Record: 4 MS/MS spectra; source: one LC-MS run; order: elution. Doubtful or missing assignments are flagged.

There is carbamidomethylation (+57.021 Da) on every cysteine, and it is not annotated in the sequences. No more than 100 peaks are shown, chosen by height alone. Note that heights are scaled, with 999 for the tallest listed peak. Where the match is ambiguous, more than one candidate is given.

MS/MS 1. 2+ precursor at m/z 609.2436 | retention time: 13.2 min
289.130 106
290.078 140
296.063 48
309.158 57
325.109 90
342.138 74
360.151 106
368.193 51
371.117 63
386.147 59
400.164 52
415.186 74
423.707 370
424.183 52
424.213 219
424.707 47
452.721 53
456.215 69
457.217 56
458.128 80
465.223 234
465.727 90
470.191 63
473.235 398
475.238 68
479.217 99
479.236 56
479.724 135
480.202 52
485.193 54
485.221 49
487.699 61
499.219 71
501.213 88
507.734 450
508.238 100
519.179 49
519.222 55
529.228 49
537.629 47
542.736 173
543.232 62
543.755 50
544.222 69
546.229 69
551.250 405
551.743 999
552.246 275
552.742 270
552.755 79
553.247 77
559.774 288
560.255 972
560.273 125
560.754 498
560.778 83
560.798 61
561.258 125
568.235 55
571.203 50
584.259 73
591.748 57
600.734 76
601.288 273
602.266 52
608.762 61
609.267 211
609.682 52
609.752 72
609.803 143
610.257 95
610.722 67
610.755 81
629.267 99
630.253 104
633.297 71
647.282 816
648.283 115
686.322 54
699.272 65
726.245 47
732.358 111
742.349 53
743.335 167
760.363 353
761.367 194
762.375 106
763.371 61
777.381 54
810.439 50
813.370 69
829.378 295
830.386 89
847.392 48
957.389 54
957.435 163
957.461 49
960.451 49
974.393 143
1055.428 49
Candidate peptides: {"KCETQLS[Phospho]QGS": "fair, 70%", "KCETQLSQGS[Phospho]": "speculative, 25%"}
The site of the modification is ambiguous.
Peak labels for the first candidate:
289.130	b2+
290.078	internal CE
296.063	internal S[Phospho]Q
360.151	y4-H3PO4+
400.164	b3-H2O+
458.128	y4+
473.235	y5-H3PO4+
501.213	b4-H2O+
507.734	b9-H3PO4++
508.238	b9-H3PO4++ isotope
519.222	b4+
560.255	precursor-H3PO4++
560.754	precursor-H3PO4++ isotope
561.258	precursor-H3PO4++ 2nd isotope
571.203	y5+
600.734	precursor-NH3++
601.288	y6-H3PO4+
629.267	b5-H2O+
630.253	b5-NH3+
647.282	b5+
648.283	b5+ isotope
699.272	y6+
742.349	b6-H2O+
743.335	b6-NH3+
760.363	b6+
761.367	b6+ isotope
762.375	b6+ 2nd isotope
763.371	b6+ 3rd isotope
829.378	b7-H3PO4+
830.386	b7-H3PO4+ isotope
957.435	b8-H3PO4+
1055.428	b8+

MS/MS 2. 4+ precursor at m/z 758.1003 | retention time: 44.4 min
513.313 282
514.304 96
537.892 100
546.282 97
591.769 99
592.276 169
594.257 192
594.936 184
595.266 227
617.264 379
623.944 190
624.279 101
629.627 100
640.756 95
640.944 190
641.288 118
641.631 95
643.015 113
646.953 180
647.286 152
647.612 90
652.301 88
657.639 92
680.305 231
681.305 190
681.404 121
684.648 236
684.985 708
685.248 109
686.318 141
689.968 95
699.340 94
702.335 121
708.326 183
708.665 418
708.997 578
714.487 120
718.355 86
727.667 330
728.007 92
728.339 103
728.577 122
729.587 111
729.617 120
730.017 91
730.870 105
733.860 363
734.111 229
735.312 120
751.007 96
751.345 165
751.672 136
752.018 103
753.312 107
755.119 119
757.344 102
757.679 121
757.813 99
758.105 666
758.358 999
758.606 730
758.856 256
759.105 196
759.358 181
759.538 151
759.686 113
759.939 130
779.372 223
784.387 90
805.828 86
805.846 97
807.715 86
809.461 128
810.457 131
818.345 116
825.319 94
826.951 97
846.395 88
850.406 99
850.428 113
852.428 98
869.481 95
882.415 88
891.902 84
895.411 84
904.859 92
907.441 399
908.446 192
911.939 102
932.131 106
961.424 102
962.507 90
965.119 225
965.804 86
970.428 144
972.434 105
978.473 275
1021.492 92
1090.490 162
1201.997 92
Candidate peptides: {"NS[Phospho]VLRSLGAAS[Phospho]NPFPYKAAVCFAESGR": "speculative, 20%", "NS[Phospho]VLRSLGAASNPFPYKAAVCFAES[Phospho]GR": "speculative, 20%", "NSVLRS[Phospho]LGAAS[Phospho]NPFPYKAAVCFAESGR": "speculative, 5%", "NS[Phospho]VLRSLGAASNPFPY[Phospho]KAAVCFAESGR": "speculative, 5%", "none of these": "tentative, 50%"}
The site of the modification is ambiguous.
Peak labels for the first candidate:
684.648	y18+++
702.335	b19+++
708.326	y19+++
708.665	y19+++ isotope
708.997	y19+++ 2nd isotope
729.587	y26++++
758.105	precursor++++
758.358	precursor++++ isotope
758.606	precursor++++ 2nd isotope
758.856	precursor++++ 3rd isotope
809.461	b8-H3PO4+
810.457	b8-H3PO4+ isotope
850.406	y15++
850.428	b7+
907.441	b8+
908.446	b8+ isotope
972.434	y26+++
978.473	b9+
1090.490	y20++

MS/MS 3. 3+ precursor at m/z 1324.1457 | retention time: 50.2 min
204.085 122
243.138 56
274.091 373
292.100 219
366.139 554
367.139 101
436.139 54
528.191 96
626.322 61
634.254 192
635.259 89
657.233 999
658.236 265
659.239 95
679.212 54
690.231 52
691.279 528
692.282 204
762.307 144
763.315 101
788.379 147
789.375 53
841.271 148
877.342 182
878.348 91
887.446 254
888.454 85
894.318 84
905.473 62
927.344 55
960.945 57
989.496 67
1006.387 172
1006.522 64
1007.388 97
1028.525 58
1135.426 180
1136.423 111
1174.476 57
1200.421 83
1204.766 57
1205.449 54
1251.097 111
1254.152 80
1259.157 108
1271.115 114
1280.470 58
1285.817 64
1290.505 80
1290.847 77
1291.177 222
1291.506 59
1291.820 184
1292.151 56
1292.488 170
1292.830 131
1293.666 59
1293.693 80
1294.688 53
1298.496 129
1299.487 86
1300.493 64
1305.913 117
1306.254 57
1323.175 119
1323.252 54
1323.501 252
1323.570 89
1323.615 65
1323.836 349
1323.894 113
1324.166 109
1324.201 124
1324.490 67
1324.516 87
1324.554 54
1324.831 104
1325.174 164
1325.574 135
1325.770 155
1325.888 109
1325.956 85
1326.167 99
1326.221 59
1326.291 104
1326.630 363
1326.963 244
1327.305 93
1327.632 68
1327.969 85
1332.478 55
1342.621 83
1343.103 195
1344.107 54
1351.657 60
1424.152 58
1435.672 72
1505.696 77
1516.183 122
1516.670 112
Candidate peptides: {"IEPPTSYVS[Phospho]DGCADGEES[Phospho]DCLTEYEEDAGPDCSR": "speculative, 35%", "IEPPTSYVS[Phospho]DGCADGEESDCLT[Phospho]EYEEDAGPDCSR": "speculative, 35%", "IEPPTSYVSDGCADGEES[Phospho]DCLT[Phospho]EYEEDAGPDCSR": "speculative, 15%"}
The site of the modification is ambiguous.
Peak labels for the first candidate:
243.138	b2+
634.254	y5+
635.259	y5+ isotope
691.279	y6+
692.282	y6+ isotope
762.307	y7+
763.315	y7+ isotope
788.379	b7+
877.342	y8+
878.348	y8+ isotope
887.446	b8+
888.454	b8+ isotope
1006.387	y9+
1007.388	y9+ isotope
1135.426	y10+
1136.423	y10+ isotope
1280.470	y11-H2O+
1298.496	y11+

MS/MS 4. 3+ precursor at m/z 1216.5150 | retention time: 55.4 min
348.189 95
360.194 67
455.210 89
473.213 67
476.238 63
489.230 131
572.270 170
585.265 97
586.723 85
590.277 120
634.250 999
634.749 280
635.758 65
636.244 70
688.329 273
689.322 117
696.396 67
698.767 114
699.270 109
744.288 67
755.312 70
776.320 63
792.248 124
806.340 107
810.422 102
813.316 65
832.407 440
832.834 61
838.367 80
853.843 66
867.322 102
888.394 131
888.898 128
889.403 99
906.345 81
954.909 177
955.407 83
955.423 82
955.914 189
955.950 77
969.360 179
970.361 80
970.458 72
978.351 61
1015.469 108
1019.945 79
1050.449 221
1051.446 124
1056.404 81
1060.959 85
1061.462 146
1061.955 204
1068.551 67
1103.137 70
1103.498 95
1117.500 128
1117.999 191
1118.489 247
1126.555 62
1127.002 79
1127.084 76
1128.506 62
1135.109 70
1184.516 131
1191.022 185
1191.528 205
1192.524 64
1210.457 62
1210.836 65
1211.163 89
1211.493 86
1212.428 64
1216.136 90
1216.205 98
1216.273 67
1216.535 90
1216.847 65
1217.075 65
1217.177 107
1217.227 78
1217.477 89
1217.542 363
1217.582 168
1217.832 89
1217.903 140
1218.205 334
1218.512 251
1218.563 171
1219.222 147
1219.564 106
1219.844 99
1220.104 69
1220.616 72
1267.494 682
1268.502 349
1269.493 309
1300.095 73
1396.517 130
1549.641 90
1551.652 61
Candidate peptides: {"LIPLDEECSM[Oxidation]DETPYVETLEPGGSGGS[Phospho]PDGAGGSK": "good, 90%"}
Elemental formula: C148H232N37O64PS2 | Calculated monoisotopic mass: 3646.5216 Da | Bonds covered: 11 of 34
Peak labels:
348.189	y4+
455.210	internal PLDE
476.238	y6+
489.230	internal PYVE
585.265	y15-H3PO4++
590.277	internal PYVET
634.250	y15++
634.749	y15++ isotope
688.329	y8+
698.767	y16++
699.270	y16++ isotope
744.288	internal PLDEEC
755.312	y17++
810.422	b7+
969.360	y11+
970.361	y11+ isotope
970.458	b8+
1056.404	y12+
1210.836	precursor-NH3+++
1211.163	precursor-NH3+++ isotope
1211.493	precursor-NH3+++ 2nd isotope
1267.494	y15+
1268.502	y15+ isotope
1396.517	y16+
1549.641	b13+

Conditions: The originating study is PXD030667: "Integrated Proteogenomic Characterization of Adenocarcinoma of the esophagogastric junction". The biological material was derived from Homo sapiens. enzyme=trypsin. Instrument | autoflex.